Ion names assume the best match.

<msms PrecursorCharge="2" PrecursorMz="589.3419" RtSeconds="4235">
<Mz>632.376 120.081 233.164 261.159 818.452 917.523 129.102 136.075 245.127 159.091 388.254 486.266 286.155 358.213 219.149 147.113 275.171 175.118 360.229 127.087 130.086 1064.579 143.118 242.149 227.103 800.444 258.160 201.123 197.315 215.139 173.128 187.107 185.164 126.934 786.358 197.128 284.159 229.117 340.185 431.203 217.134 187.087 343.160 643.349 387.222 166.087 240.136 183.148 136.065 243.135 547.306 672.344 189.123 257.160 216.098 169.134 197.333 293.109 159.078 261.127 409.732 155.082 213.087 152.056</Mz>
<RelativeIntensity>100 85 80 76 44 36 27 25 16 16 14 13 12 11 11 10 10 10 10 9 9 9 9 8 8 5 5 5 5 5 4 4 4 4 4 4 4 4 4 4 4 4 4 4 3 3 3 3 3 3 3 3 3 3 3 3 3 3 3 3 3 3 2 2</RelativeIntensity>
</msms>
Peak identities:
147.113: y1 +K
275.171: y2 +Q
388.254: y3 +I
632.376: y5 +PF
818.452: y6 +W
409.732: y6 2+
917.523: y7 +V
1064.579: y8 +F
261.159: b2 +IF
360.229: b3 +V
643.349: b5 +WP
129.102: y1-H2O
130.086: y1-NH3
257.160: y2-H2O
233.164: a2
217.134: PF-CO internal
242.149: IQ internal
245.127: PF internal
258.160: VW-CO internal
286.155: VW internal
358.213: PFI internal
120.081: imm(F)
159.091: imm(W)
Top candidate: IFVWPFIQK
Conf.: confident, 99%
Molecular formula: C62H88N12O11
Matched intensity: 74%
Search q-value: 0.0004
Protein: Flotillin-1 (Flo-1, A0A2B4SGY9)
Precursor neutral mass: 1176.669 Da
Residues the ladder does not order: none

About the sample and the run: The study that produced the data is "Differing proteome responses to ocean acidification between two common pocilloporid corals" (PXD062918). Taxon: Stylophora pistillata. The sample: material: whole body tissue; treatment: seawater pCO2 ~940 ppm; time: 62 days; medium: seawater at 28 C; method: Q Exactive HF, label-free. Digestion enzyme: trypsin. Frag. method: HCD.